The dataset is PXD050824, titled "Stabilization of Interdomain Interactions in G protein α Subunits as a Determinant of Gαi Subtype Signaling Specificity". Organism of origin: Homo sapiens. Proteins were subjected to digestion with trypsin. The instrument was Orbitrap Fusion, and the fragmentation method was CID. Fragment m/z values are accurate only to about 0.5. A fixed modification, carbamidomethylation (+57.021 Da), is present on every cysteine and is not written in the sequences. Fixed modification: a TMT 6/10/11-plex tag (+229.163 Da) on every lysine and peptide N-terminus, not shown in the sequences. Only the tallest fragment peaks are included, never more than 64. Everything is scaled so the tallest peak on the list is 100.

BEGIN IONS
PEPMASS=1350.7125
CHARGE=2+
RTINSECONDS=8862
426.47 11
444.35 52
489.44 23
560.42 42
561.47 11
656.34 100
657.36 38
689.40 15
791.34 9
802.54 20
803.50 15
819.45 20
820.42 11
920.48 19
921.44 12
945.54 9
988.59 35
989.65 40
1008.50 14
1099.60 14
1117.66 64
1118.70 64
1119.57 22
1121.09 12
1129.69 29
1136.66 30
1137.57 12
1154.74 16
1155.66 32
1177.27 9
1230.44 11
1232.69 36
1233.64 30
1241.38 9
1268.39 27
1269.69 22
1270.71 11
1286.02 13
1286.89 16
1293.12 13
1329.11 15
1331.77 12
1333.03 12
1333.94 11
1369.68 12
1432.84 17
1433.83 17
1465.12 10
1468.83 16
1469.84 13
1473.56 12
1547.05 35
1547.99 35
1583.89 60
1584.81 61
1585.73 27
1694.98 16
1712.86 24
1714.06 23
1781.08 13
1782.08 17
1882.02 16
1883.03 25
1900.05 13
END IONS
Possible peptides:
* TIPDYTSFNTVDEWLEAIK (0.99)
PTMs: only the fixed ones
Formula: C119[13C]8H192N24[15N]2O38
Monoisotopic mass: 2699.4100 Da
Share of listed intensity explained: 66%
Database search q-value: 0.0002
Source protein: Ephrin type-B receptor 2 (EPHB2, P29323)
Location: 908-926
Taxon: Homo sapiens
Neutral mass: 2699.410 Da
Stretches of unproven order: T1-I2, P3-D4, S7-F8, I18-K19
Peaks accounted for:
| m/z | ion |
|---|---|
| 656.34 | b4 |
| 1117.66 | y7 |
| 1584.81 | b12 iso1 |
| 1583.89 | b12 |
| 444.35 | b2 |
| 560.42 | y3 |
| 989.65 | b7-H2O |
| 657.36 | b4 iso1 |
| 1232.69 | y8 |
| 1547.99 | y11 iso1 |
| 988.59 | y6 |
| 1547.05 | y11 |
| 1136.66 | b8-H2O |
| 1233.64 | y8 iso1 |
| 1712.86 | b13 |
| 489.44 | y2 |
| 819.45 | b5 |
| 802.54 | y5 |
| 920.48 | b6 |
| 1782.08 | y13 iso1 |
| 1433.83 | y10 iso1 |
| 1432.84 | y10 |
| 1882.02 | y14 |
| 1468.83 | b11 |
| 1154.74 | b8 |
| 689.40 | y4 |
| 1099.60 | y7-H2O |
| 1469.84 | b11 iso1 |
| 1781.08 | y13 |
| 921.44 | b6 iso1 |
| 1137.57 | b8-H2O iso1 |
| 1331.77 | y9 |
| 1369.68 | b10 |
| 561.47 | y3 iso1 |
| 820.42 | b5 iso1 |